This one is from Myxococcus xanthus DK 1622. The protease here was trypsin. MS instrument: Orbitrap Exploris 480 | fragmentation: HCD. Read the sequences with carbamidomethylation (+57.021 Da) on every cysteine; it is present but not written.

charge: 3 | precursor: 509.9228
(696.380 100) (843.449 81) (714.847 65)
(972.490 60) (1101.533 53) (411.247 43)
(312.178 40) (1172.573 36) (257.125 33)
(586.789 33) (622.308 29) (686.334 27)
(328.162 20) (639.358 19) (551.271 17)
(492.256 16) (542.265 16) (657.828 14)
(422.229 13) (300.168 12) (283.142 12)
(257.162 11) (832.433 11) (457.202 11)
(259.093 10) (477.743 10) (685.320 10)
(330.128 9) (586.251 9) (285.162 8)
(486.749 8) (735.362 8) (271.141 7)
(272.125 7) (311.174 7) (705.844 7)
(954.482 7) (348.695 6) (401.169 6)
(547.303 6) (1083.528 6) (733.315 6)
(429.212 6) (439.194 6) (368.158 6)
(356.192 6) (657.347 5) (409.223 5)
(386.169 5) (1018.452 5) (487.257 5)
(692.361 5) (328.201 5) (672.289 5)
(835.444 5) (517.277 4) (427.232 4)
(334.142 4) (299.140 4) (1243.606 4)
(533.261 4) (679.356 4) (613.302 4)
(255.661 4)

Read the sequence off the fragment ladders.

Charge 3+ and m/z 509.9228 put the neutral mass of the precursor at 1526.747 Da.

y series, C-terminal end first, starting from the mass of water plus a proton (19.018):
y2 312.178: +293.160 = possibly H + R (order not shown)
y3 411.247: +99.069 = V
y5 639.358: +228.111 = possibly D + L/I, or E + V, or M + P (order not shown)
y6 696.380: +57.022 = G
y7 843.449: +147.069 = F
y8 972.490: +129.041 = E
y9 1101.533: +129.043 = E
y10 1172.573: +71.040 = A
y11 1243.606: +71.033 = A
Last y ion to whole peptide (MH+): 284.15 = possibly Q + R (order not shown)

In the b series, reading runs from the N-terminus and begins at a proton (1.007):
b 356.192: +355.185 = an open gap
b 427.232: +71.040 = A
b 685.320: +258.088 = tentatively E + E
b 1018.452: +333.132 = possibly F + W, or M(+15.99) + W (order not shown)

Given the precursor mass, the b ion at 1018.452 and the y ion at 639.358 break bonds that are 129.05 apart: E
Given the precursor mass, the b ion at 1018.452 and the y ion at 411.247 break bonds that are 99.06 apart: V

Partial sequence: [284.15]AAEEFGEVV[293.160].

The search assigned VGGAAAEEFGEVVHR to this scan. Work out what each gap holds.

The gap of 284.15 is VGGA, calculated 284.148.
The gap of 293.160 is HR, calculated 293.160.
The whole peptide comes to 1526.748 Da, against 1526.747 measured.

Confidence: almost certain
Annotation: 255.661 y4^2, 257.125 GGAA internal, 259.093 EE internal, 271.141 GAAA internal, 272.125 AAE internal, 311.174 y5-18^2, 312.178 y2, 330.128 AEE internal, 334.142 EFG internal, 348.695 y6^2, 356.192 b5, 401.169 AAEE internal, 409.223 b6-18, 411.247 y3, 422.229 y7^2, 427.232 b6, 477.743 y8-18^2, 486.749 y8^2, 542.265 y9-18^2, 551.271 y9^2, 586.789 y10^2, 613.302 y11-18^2, 622.308 y11^2, 639.358 y5, 657.828 y12^2, 679.356 y6-17, 685.320 b8, 686.334 y13^2, 696.380 y6, 705.844 y14-18^2, 714.847 y14^2, 843.449 y7, 954.482 y8-18, 972.490 y8, 1018.452 b11, 1083.528 y9-18, 1101.533 y9, 1172.573 y10, 1243.606 y11